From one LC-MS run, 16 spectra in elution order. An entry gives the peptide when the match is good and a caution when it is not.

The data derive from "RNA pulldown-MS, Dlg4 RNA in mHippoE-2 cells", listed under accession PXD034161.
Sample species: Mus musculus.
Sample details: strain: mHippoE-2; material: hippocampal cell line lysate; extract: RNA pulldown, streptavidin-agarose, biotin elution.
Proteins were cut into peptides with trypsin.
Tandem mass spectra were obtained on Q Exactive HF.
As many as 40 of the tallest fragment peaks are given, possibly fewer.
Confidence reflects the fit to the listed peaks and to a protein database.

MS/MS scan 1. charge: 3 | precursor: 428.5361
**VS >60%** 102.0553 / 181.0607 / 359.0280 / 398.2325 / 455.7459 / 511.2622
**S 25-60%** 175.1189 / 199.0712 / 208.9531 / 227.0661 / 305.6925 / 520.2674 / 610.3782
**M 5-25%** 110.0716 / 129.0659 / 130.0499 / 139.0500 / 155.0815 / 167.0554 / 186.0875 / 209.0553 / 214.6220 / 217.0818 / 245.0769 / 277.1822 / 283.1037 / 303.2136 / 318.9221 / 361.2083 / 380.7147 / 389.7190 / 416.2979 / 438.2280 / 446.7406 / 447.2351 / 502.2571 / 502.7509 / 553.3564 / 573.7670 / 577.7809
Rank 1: EDEN[+0.9840]GQGHLKR, confident, 99%
Annotated peaks: 102.0553 = a1; 110.0716 = H immonium; 175.1189 = y1; 186.0875 = GQ internal; 217.0818 = a2; 227.0661 = b2-18; 245.0769 = b2; 277.1822 = y4^2; 303.2136 = y2; 305.6925 = y5^2; 361.2083 = y6-17^2; 389.7190 = y7-17^2; 398.2325 = y7^2; 416.2979 = y3; 447.2351 = y8-17^2; 455.7459 = y8^2; 511.2622 = y9-18^2; 520.2674 = y9^2; 553.3564 = y4; 577.7809 = y10^2; 610.3782 = y5

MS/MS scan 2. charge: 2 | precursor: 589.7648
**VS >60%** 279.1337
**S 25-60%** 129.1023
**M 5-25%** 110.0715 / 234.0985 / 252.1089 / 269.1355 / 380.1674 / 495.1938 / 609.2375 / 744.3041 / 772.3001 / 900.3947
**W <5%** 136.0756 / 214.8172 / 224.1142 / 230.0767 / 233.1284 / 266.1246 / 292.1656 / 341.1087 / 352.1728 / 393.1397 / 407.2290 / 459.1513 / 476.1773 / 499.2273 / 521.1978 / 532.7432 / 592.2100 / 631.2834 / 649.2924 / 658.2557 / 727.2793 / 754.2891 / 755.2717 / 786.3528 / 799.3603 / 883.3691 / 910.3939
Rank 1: GGHQN[+0.9840]NYKPY, fairly confident, 90% or GGHQNN[+0.9840]YKPY, doubtful, 10%
Annotated peaks, taking the likeliest candidate: 110.0715 = H immonium; 136.0756 = Y immonium; 224.1142 = a3; 230.0767 = N[+0.9840]N internal; 234.0985 = b3-18; 252.1089 = b3; 266.1246 = HQ internal; 279.1337 = y2; 292.1656 = YK internal; 352.1728 = a4; 380.1674 = b4; 393.1397 = N[+0.9840]NY internal; 407.2290 = y3; 495.1938 = b5; 499.2273 = b9^2; 521.1978 = QN[+0.9840]NY internal; 532.7432 = y8^2; 592.2100 = b6-17; 609.2375 = b6; 744.3041 = a7; 754.2891 = b7-18; 755.2717 = b7-17; 772.3001 = b7; 799.3603 = y6; 883.3691 = b8-17; 900.3947 = b8; 910.3939 = y7-17

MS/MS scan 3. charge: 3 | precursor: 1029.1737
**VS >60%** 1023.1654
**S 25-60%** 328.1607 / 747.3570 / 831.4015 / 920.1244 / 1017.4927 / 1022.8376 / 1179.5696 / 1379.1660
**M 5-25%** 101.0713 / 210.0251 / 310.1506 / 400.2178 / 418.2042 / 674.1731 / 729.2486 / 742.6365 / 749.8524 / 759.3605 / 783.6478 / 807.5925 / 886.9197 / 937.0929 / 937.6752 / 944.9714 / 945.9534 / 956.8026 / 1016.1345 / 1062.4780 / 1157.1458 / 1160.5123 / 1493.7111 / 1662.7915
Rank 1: QAQPSSKPASDVVQPAPVHTQGQVNDENR as its M+1 isotope, fairly confident, 90%
Annotated peaks: 101.0713 = a1; 310.1506 = b3-18; 328.1607 = b3; 400.2178 = PSSK internal; 418.2042 = y3; 747.3570 = y13^2; 831.4015 = y15^2; 886.9197 = y16-17^2; 944.9714 = y17^2; 1022.8376 = precursor-18^3; 1023.1654 = precursor-17^3; 1160.5123 = y10; 1179.5696 = y22^2; 1379.1660 = y26^2; 1493.7111 = y13

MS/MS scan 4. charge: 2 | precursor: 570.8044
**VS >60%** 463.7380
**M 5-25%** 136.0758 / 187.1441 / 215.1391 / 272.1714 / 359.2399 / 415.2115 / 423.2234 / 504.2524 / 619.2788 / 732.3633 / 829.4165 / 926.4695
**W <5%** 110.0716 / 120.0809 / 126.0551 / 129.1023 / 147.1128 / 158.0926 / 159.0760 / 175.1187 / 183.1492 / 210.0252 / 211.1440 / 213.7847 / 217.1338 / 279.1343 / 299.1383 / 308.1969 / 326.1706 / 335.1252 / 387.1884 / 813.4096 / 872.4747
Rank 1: TLPPLN[+0.9840]GGQSR, confident, 99%
Annotated peaks: 158.0926 = y1-17; 175.1187 = y1; 183.1492 = LP-28 internal; 187.1441 = a2; 211.1440 = LP internal; 215.1391 = b2; 308.1969 = LPP internal; 326.1706 = PLN[+0.9840] internal; 415.2115 = y8^2; 423.2234 = PPLN[+0.9840] internal; 463.7380 = y9^2; 504.2524 = y5; 619.2788 = y6; 732.3633 = y7; 829.4165 = y8; 926.4695 = y9

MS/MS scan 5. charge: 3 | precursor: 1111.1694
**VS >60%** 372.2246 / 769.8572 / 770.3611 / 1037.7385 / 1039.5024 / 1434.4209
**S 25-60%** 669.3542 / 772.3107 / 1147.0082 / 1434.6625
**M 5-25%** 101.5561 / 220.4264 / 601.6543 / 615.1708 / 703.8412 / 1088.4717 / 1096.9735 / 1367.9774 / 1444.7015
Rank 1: ERFHEYLDGDKQEGAC[+57.0215]QEVPTGDPAEPGAK as its M+1 isotope, tentative, 60%
Annotated peaks: 372.2246 = y4; 669.3542 = y7; 769.8572 = y15-17^2; 770.3611 = y15-17^2 M+1; 1039.5024 = y11; 1088.4717 = b18-17^2; 1096.9735 = b18^2

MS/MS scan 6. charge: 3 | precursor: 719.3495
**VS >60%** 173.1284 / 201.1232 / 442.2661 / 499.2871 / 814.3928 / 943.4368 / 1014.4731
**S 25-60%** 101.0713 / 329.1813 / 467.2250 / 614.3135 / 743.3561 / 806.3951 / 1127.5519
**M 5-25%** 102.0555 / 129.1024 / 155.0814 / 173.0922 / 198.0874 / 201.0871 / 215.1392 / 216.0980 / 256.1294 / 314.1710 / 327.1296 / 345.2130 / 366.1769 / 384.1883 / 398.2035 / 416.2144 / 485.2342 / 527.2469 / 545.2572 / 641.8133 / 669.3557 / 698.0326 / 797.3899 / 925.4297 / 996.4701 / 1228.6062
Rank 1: SLQSQ[+0.9840]PGTQTLAEAEDGPPTK, confident, 99%
Annotated peaks: 101.0713 = Q immonium; 102.0555 = E immonium; 129.1024 = y1-18; 155.0814 = PG internal; 173.0922 = AE-28 internal; 173.1284 = a2; 198.0874 = QS-18 internal; 201.0871 = AE internal; 201.1232 = b2; 215.1392 = TL internal; 216.0980 = QS internal; 256.1294 = PGT internal; 314.1710 = LAE internal; 329.1813 = b3; 345.2130 = y3; 384.1883 = PGTQ internal; 398.2035 = b4-18; 416.2144 = b4; 442.2661 = y4; 485.2342 = PGTQT internal; 499.2871 = y5; 527.2469 = b5-18; 545.2572 = b5; 614.3135 = y6; 743.3561 = y7; 797.3899 = y16-18^2; 806.3951 = y16^2; 814.3928 = y8; 925.4297 = y9-18; 943.4368 = y9; 996.4701 = y10-18; 1014.4731 = y10; 1127.5519 = y11; 1228.6062 = y12

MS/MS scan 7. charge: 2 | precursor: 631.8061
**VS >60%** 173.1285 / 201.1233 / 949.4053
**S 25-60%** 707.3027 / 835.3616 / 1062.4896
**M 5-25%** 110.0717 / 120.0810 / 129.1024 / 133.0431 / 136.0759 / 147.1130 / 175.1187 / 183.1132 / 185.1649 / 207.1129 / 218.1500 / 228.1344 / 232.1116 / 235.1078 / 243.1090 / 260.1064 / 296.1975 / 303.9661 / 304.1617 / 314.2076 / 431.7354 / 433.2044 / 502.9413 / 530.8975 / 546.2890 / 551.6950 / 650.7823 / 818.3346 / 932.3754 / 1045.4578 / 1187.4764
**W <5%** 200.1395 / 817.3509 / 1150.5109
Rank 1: SLLNQ[+0.9840]C[+57.0215]IEER, leaning, 80%
Annotated peaks: 133.0431 = C(cam) immonium; 173.1285 = a2; 175.1187 = y1; 183.1132 = b2-18; 200.1395 = LN-28 internal; 201.1233 = b2; 228.1344 = LN internal; 296.1975 = b3-18; 304.1617 = y2; 314.2076 = b3; 433.2044 = y3; 546.2890 = y4; 817.3509 = y6-18; 818.3346 = y6-17; 835.3616 = y6; 932.3754 = y7-17; 949.4053 = y7; 1045.4578 = y8-17; 1062.4896 = y8

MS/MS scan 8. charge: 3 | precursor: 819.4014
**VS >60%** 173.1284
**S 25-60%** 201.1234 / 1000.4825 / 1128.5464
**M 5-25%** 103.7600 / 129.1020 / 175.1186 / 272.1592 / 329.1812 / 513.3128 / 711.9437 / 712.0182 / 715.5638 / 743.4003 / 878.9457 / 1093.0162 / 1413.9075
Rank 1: SLAGQDQEEQKLEQETQ[+0.9840]QPLR, leaning, 80%
Annotated peaks: 173.1284 = a2; 175.1186 = y1; 201.1234 = b2; 272.1592 = b3; 329.1812 = b4; 513.3128 = y4; 743.4003 = y6; 878.9457 = y14^2; 1000.4825 = y16^2; 1093.0162 = y18^2; 1128.5464 = y19^2

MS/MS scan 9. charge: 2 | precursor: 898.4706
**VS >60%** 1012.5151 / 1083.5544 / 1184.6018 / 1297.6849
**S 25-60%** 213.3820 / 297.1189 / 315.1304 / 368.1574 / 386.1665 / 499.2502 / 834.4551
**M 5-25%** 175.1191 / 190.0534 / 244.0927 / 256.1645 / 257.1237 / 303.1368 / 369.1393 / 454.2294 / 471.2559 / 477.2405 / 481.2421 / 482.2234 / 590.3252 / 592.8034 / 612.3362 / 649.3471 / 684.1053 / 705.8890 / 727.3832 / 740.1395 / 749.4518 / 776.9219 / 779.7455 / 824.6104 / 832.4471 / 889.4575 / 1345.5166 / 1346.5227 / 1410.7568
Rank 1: ENAALLTAN[+0.9840]GLHLSQSR, fairly confident, 90%
Annotated peaks: 175.1191 = y1; 244.0927 = b2; 256.1645 = AAL internal; 257.1237 = NAA internal; 297.1189 = b3-18; 315.1304 = b3; 368.1574 = b4-18; 369.1393 = b4-17; 386.1665 = b4; 471.2559 = a5; 477.2405 = y4; 481.2421 = b5-18; 482.2234 = b5-17; 499.2502 = b5; 590.3252 = y5; 592.8034 = y11^2; 612.3362 = b6; 649.3471 = y12^2; 705.8890 = y13^2; 727.3832 = y6; 776.9219 = y15^2; 889.4575 = precursor-18^2; 1012.5151 = y9; 1083.5544 = y10; 1184.6018 = y11; 1297.6849 = y12; 1410.7568 = y13

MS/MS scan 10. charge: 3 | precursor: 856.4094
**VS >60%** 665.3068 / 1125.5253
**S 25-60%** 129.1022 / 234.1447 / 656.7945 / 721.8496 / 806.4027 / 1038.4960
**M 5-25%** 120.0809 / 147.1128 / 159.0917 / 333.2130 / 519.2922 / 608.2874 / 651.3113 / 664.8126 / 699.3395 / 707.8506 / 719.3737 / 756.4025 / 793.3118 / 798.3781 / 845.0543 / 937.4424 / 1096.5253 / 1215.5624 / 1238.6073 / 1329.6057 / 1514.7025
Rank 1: IKETHFDTQN[+0.9840]NISTMSAEWVSK, leaning, 70% or IKETHFDTQ[+0.9840]NNISTMSAEWVSK, doubtful, 25%
Annotated peaks, taking the likeliest candidate: 120.0809 = F immonium; 129.1022 = y1-18; 147.1128 = y1; 159.0917 = W immonium; 234.1447 = y2; 333.2130 = y3; 519.2922 = y4; 608.2874 = b10^2; 656.7945 = b11-17^2; 665.3068 = b11^2; 719.3737 = y6; 721.8496 = b12^2; 756.4025 = b6; 798.3781 = y14^2; 806.4027 = y7; 937.4424 = y8; 1038.4960 = y9; 1125.5253 = y10; 1215.5624 = b10; 1238.6073 = y11; 1329.6057 = b11

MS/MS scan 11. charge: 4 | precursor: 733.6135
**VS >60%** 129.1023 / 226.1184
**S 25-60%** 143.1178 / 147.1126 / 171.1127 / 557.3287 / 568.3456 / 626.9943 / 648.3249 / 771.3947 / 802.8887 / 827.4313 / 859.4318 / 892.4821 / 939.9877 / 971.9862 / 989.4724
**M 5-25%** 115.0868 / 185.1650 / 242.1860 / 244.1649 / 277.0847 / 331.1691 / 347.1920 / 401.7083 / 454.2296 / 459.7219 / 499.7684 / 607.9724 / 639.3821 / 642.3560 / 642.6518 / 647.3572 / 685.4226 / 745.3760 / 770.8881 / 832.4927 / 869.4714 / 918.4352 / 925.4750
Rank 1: LKGGTNAEM[+15.9949]APQIDYTMM[+31.9898]VFKPIAEK, tentative, 45% or LKGGTNAEM[+15.9949]APQIDYTM[+31.9898]MVFKPIAEK, tentative, 40%
Annotated peaks, taking the likeliest candidate: 129.1023 = y1-18; 147.1126 = y1; 226.1184 = PQ internal; 242.1860 = b2; 277.0847 = EM[+15.9949] internal; 347.1920 = y3; 454.2296 = PQID internal; 459.7219 = b9^2; 557.3287 = y5; 642.3560 = b7; 648.3249 = y16^3; 685.4226 = y6; 745.3760 = y12^2; 771.3947 = b8; 802.8887 = y13^2; 832.4927 = y7; 859.4318 = y14^2; 918.4352 = b9; 925.4750 = b10-64; 971.9862 = y16^2; 989.4724 = b10

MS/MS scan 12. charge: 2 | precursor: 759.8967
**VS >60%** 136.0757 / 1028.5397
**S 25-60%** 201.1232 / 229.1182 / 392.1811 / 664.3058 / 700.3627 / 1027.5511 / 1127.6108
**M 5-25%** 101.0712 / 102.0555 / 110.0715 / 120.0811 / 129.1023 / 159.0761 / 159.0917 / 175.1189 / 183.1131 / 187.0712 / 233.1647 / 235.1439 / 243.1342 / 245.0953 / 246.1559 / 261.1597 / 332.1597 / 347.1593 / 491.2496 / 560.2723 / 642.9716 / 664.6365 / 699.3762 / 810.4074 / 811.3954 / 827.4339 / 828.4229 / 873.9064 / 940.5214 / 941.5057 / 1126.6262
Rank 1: DLYVSIQPVQ[+0.9840]EAR, fairly confident, 85%
Annotated peaks: 101.0712 = Q immonium; 102.0555 = E immonium; 136.0757 = Y immonium; 175.1189 = y1; 201.1232 = a2; 229.1182 = b2; 246.1559 = y2; 392.1811 = b3; 491.2496 = b4; 560.2723 = b5-18; 700.3627 = y6; 810.4074 = y7-18; 811.3954 = y7-17; 828.4229 = y7; 941.5057 = y8; 1028.5397 = y9; 1127.6108 = y10

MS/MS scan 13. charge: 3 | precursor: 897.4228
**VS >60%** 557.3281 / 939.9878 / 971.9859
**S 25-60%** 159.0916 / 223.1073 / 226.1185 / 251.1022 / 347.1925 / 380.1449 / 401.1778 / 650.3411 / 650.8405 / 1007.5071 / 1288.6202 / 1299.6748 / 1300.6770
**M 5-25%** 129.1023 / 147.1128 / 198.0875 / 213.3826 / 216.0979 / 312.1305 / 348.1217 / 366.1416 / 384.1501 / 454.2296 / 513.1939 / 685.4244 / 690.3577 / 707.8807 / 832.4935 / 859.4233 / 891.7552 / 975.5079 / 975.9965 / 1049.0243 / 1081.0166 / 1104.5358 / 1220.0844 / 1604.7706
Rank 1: GGTNAEM[+15.9949]APQIDYTMM[+31.9898]VFKPIAEK, tentative, 45% or GGTNAEM[+15.9949]APQIDYTM[+31.9898]MVFKPIAEK, tentative, 40%
Annotated peaks, taking the likeliest candidate: 129.1023 = y1-18; 147.1128 = y1; 198.0875 = b3-18; 216.0979 = b3; 226.1185 = PQ internal; 312.1305 = b4-18; 347.1925 = y3; 348.1217 = AEM[+15.9949] internal; 380.1449 = DYT internal; 384.1501 = b5-17; 401.1778 = b5; 454.2296 = PQID internal; 513.1939 = b6-17; 557.3281 = y5; 685.4244 = y6; 832.4935 = y7; 859.4233 = y14^2; 971.9859 = y16^2; 1007.5071 = y17^2; 1049.0243 = y18-64^2; 1081.0166 = y18^2; 1604.7706 = y13

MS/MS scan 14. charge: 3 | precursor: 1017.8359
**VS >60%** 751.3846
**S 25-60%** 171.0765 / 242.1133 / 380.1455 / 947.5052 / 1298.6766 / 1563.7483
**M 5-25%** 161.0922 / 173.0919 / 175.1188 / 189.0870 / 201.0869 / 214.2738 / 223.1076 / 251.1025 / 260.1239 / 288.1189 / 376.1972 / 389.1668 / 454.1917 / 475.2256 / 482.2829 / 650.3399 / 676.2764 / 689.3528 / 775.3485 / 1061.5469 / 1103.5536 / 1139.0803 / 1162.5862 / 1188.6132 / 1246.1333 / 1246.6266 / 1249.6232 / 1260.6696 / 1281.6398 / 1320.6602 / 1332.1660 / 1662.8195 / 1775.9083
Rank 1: TSAETADVATSELLVN[+0.9840]QASTNPVPGDGLHR, leaning, 70% or TSAETADVATSELLVNQ[+0.9840]ASTNPVPGDGLHR, doubtful, 25%
Annotated peaks, taking the likeliest candidate: 161.0922 = a2; 171.0765 = b2-18; 173.0919 = TA internal; 175.1188 = y1; 189.0870 = b2; 201.0869 = AE internal; 242.1133 = b3-18; 260.1239 = b3; 288.1189 = SAE internal; 376.1972 = y7^2; 389.1668 = b4; 482.2829 = y4; 676.2764 = b7; 751.3846 = y7; 775.3485 = b8; 947.5052 = y9; 1061.5469 = y10; 1103.5536 = y21^2; 1139.0803 = y22^2; 1162.5862 = y11; 1188.6132 = y23^2; 1246.1333 = y24^2; 1246.6266 = y24^2 M+1; 1249.6232 = y12; 1281.6398 = y25^2; 1320.6602 = y13; 1332.1660 = y26^2; 1563.7483 = y15; 1662.8195 = y16; 1775.9083 = y17

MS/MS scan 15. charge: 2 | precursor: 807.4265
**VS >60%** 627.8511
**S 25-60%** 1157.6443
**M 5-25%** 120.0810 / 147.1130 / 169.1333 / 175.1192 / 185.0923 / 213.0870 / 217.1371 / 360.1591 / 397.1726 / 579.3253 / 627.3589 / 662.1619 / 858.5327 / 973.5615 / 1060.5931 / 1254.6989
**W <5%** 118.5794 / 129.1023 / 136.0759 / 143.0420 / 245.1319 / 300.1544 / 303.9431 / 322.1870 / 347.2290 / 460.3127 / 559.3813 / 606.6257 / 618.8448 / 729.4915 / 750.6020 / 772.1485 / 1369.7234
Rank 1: LMDPPSN[+0.9840]EAVVLSIK, confident, 99%
Annotated peaks: 129.1023 = y1-18; 147.1130 = y1; 185.0923 = PS internal; 213.0870 = DP internal; 217.1371 = a2; 245.1319 = b2; 300.1544 = EAV internal; 347.2290 = y3; 360.1591 = b3; 397.1726 = DPPS internal; 460.3127 = y4; 559.3813 = y5; 579.3253 = y11^2; 618.8448 = y12-18^2; 627.8511 = y12^2; 729.4915 = y7; 858.5327 = y8; 973.5615 = y9; 1060.5931 = y10; 1157.6443 = y11; 1254.6989 = y12; 1369.7234 = y13

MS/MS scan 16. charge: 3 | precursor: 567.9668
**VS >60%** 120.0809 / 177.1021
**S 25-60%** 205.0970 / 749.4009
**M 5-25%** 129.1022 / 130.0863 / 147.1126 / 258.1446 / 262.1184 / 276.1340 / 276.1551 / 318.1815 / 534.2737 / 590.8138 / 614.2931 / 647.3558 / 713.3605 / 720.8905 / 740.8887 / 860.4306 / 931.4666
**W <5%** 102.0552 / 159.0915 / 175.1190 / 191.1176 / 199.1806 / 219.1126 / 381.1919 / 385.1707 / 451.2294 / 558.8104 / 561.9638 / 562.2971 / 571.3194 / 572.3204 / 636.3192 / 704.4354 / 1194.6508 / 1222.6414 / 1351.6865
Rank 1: GFGFVDFITKQ[+0.9840]DAKK, tentative, 40%
Annotated peaks: 120.0809 = F immonium; 129.1022 = y1-18; 130.0863 = y1-17; 147.1126 = y1; 177.1021 = a2; 205.0970 = b2; 258.1446 = KQ[+0.9840] internal; 262.1184 = b3; 561.9638 = precursor-18^3; 562.2971 = precursor-18^3 M+1; 647.3558 = y11^2; 720.8905 = y12^2; 740.8887 = y13-17^2; 749.4009 = y13^2